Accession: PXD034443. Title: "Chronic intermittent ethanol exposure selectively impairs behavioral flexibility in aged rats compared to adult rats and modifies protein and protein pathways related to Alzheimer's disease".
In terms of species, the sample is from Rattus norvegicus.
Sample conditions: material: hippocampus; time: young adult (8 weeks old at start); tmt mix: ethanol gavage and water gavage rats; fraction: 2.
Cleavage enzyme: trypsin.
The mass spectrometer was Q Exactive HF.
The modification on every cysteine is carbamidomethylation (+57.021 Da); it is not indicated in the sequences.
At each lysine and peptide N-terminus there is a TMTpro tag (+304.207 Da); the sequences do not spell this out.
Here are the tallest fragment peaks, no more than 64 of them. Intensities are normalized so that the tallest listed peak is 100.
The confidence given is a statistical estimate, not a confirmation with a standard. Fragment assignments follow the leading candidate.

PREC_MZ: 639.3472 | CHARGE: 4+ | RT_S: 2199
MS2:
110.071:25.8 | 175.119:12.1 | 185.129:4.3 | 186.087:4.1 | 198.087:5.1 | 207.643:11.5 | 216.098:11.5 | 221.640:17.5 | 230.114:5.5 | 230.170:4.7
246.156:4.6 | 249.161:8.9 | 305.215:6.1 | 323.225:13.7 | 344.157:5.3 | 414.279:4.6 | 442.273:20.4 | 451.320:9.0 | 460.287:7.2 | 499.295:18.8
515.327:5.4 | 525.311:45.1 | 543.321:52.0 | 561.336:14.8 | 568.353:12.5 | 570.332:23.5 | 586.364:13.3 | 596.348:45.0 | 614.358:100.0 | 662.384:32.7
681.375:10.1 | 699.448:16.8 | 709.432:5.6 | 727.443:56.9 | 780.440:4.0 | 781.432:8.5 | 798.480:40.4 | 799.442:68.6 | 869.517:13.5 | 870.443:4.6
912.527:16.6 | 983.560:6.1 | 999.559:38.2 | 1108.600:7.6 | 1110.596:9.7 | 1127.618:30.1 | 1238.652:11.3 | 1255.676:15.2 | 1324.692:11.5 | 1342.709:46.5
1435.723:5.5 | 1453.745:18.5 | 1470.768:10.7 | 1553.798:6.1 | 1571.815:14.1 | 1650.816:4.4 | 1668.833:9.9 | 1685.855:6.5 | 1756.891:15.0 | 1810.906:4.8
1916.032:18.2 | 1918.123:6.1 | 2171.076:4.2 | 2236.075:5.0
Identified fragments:
175.119	y1 +R
246.156	y2 +A
460.287	y4 +TL
561.336	y5 +T
662.384	y6 +T
799.442	y7 +H
912.527	y8 +I
999.559	y9 +S
1127.618	y10 +Q
1255.676	y11 +Q
1342.709	y12 +S
1470.768	y13 +Q
1571.815	y14 +T
1685.855	y15 +N
1756.891	y16 +A
442.273	b1 +H
221.640	b1^2
543.321	b2 +T
614.358	b3 +A
727.443	b4 +L
798.480	b5 +A
869.517	b6 +A
983.560	b7 +N
781.432	y7-H2O
1110.596	y10-NH3
1238.652	y11-NH3
1324.692	y12-H2O
1453.745	y13-NH3
1553.798	y14-H2O
1668.833	y15-NH3
870.443	y16-NH3^2
1810.906	y17-NH3
525.311	b2-H2O
596.348	b3-H2O
709.432	b4-H2O
414.279	a1
515.327	a2
586.364	a3
699.448	a4
185.129	internal-AL
186.087	internal-AN
198.087	internal-NT-H2O
216.098	internal-NT
230.114	internal-TQ
344.157	internal-NTQ
110.071	immonium H
305.215	cleaved tag
Candidate: HTALAANTQSQQSIHTTTLAR (prob. 0.99)
Formula: C101[13C]7H181N33[15N]2O36
Theoretical neutral mass: 2553.3584 Da
Intensity explained: 85%
Bonds covered: 19 of 20
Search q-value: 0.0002
Protein's organism: Rattus norvegicus
Precursor neutral mass: 2553.360 Da
Residues whose order the peaks leave open: T18-L19